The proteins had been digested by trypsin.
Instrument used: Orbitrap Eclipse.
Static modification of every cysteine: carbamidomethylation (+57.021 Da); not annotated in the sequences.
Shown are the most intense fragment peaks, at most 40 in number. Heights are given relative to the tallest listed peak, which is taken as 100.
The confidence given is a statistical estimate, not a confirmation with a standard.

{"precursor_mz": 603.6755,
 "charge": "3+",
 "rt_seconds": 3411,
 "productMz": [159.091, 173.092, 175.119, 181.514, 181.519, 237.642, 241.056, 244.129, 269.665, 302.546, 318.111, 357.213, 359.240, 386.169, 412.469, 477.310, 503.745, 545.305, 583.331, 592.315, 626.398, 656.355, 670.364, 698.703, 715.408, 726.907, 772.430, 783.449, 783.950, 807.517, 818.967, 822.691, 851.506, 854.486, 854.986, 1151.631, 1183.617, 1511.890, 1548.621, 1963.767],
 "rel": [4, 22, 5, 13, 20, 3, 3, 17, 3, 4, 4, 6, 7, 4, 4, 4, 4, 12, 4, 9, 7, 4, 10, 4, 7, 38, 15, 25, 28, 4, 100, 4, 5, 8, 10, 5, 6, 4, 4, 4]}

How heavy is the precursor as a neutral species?
First m/z − 1.00728, then × 3: 1808.005 Da.

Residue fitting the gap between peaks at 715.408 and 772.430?
The spacing comes out at 57.022. That corresponds to glycine (G), residue mass 57.021.

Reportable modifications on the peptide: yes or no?
No, there is none to report.

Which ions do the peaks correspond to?
y1 +R 175.119, y3 +AL 359.240, y5 +GE 545.305, y7 +GL 715.408, y8 +G 772.430, y12 1183.617, y12(2+) 592.315, y13(2+) +R 670.364, y14(2+) +L 726.907, y15(2+) +L 783.449, y16(2+) +A 818.967, y17(2+) +A 854.486, b2 +TA 173.092, b3 +A 244.129, b4 +L 357.213, b6 +LR 626.398, b9 +PGA 851.506, b12 +WGG 1151.631, W immonium 159.091, y15(2+) isotope 783.950, y17(2+) isotope 854.986

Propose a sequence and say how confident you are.
TAALLRPGAWGGLGEALR
How sure: firm

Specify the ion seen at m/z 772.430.
Peak at m/z 772.430, assigned y8: the last 8 residues (GGLGEALR), charge 1+.